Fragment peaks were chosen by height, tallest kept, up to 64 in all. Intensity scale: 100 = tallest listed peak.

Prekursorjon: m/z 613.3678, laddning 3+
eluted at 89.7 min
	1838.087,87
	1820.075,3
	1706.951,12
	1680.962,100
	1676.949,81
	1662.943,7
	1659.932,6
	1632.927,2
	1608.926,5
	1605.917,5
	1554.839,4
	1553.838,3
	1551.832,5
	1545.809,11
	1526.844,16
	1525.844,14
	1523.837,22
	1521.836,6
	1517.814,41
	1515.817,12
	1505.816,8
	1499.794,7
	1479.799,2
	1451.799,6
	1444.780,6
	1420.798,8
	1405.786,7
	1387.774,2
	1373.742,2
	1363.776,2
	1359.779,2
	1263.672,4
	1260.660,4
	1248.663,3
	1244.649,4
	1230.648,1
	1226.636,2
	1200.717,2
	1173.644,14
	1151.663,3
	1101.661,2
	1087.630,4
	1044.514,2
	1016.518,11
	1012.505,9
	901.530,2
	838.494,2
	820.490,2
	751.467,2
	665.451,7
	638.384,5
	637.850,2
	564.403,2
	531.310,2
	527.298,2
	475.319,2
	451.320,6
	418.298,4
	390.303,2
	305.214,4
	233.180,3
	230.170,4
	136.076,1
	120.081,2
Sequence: (+304.21)-LGYISVVDTLK(+304.21) + a sodium ion in place of a proton (+21.982 Da) (site open)
Conf.: low, 40%
Alternatives: anything else - low, 60%
Precursor neutral mass: 1837.082 Da
What each peak is:
451.320 → y1
564.403 → y2
665.451 → y3
901.530 → y5
1087.630 → y7
1200.717 → y8
1363.776 → y9
1420.798 → y10
418.298 → b1
475.319 → b2
638.384 → b3
751.467 → b4
838.494 → b5
1173.644 → b8
1387.774 → b10
820.490 → b5-H2O
390.303 → a1
1359.779 → a10
1838.087 → precursor
136.076 → immonium Y
305.214 → cleaved tag

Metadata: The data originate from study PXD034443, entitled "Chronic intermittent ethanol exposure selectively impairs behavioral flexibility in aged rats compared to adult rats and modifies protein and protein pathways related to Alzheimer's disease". Sample: Rattus norvegicus. Enzyme used for proteolysis: trypsin. The experiment used Q Exactive HF as its mass spectrometer.